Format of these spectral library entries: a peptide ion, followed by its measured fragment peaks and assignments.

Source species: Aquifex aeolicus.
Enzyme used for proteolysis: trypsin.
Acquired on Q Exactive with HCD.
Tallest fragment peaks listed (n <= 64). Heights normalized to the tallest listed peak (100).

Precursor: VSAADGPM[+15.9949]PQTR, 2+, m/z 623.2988
159.113 27 a2
167.081 30
169.097 36 b2-H2O
175.119 64 y1
186.123 23
187.107 46 b2
195.077 20
196.061 38
213.086 27
230.113 33 int SAA
232.141 53
233.351 21
235.105 20
240.134 56 b3-H2O
258.145 27 b3
259.074 44
294.181 21
307.141 41
335.135 29
345.226 35
417.145 20 int DGPM[+15.9949]
450.206 24 y8-H2O++
485.717 24 y9-H2O++
501.280 100 y4
517.225 25
535.255 28
605.312 41
613.819 37
618.318 23
738.388 69 y7-CH4SO
739.315 24
740.307 27
745.365 47 y6
802.393 88 y7
818.444 31
853.418 32 y8-CH4SO
880.406 25
904.428 29
917.412 46 y8
924.430 22
968.432 23
Probability: 0.99